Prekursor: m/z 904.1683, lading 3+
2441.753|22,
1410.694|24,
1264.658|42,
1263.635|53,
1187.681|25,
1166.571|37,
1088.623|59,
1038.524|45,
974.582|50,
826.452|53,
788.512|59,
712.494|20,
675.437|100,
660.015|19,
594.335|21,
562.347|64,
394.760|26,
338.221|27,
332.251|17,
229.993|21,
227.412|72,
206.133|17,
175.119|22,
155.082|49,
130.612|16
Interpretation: (itraq8)-GTVLLADNVIFPGAPDFLEYVR, probable, 90%
Modifications: an iTRAQ 8-plex tag on the N-terminus; Precursor error: +5.4 ppm; Bonds covered: 12 of 21; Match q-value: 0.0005; Measured neutral mass: 2709.483 Da
Ions assigned: y1+ 175.119 | y6+ 826.452 | y8+ 1038.524 | y10+ 1166.571 | y11+ 1263.635 | y12+ 1410.694 | b3+ 562.347 | b4+ 675.437 | b5+ 788.512 | b7+ 974.582 | b8+ 1088.623 | b9+ 1187.681 | internal PG 155.082

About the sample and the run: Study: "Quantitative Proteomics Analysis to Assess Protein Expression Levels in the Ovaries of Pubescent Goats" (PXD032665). The biological material was derived from Capra hircus. Sample conditions: strain: Anhui white goat; material: ovary; itraq mix: prepubertal and pubertal ovaries. The digest was prepared with trypsin. These spectra were measured on Q Exactive HF.